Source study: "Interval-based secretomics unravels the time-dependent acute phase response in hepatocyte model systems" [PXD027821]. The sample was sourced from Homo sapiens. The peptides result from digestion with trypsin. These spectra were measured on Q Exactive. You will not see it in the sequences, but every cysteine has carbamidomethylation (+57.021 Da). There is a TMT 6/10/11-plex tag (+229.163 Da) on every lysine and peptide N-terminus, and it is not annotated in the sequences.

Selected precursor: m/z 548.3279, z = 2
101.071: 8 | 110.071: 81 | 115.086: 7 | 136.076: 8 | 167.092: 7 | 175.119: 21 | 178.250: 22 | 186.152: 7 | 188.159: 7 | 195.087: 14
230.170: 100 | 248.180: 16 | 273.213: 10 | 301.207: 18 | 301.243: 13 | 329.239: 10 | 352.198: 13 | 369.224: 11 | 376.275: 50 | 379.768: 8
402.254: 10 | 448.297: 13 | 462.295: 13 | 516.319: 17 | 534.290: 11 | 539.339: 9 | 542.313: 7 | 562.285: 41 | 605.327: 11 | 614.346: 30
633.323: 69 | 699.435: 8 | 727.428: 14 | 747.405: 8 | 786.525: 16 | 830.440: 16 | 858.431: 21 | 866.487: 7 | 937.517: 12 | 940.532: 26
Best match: AAGGQLPPR
Estimated confidence: good, 90%
Other possibilities: none in contention
Elemental formula: C45[13C]4H83N14[15N]O13 | Calculated monoisotopic mass: 1094.6399 Da | Share of listed intensity explained: 29% | Bond coverage: 4 of 8 | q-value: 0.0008 | Protein match: Leucine-rich repeat-containing protein 47 (LRRC47, Q8N1G4) | Observed mass: 1094.641 Da | Order not shown by the fragments: A2-Q5
Labelled peaks:
101.071: 8 [imm(Q)] | 110.071: 81 [?] | 115.086: 7 [?] | 136.076: 8 [?] | 167.092: 7 [?] | 175.119: 21 [y1] | 178.250: 22 [?] | 186.152: 7 [?] | 188.159: 7 [?] | 195.087: 14 [?]
230.170: 100 [tag ion] | 248.180: 16 [?] | 273.213: 10 [a1] | 301.207: 18 [b1] | 301.243: 13 [?] | 329.239: 10 [?] | 352.198: 13 [y3-NH3] | 369.224: 11 [y3] | 376.275: 50 [?] | 379.768: 8 [?]
402.254: 10 [?] | 448.297: 13 [?] | 462.295: 13 [?] | 516.319: 17 [?] | 534.290: 11 [?] | 539.339: 9 [?] | 542.313: 7 [?] | 562.285: 41 [?] | 605.327: 11 [?] | 614.346: 30 [b5]
633.323: 69 [?] | 699.435: 8 [a6] | 727.428: 14 [b6] | 747.405: 8 [?] | 786.525: 16 [?] | 830.440: 16 [?] | 858.431: 21 [?] | 866.487: 7 [?] | 937.517: 12 [?] | 940.532: 26 [?]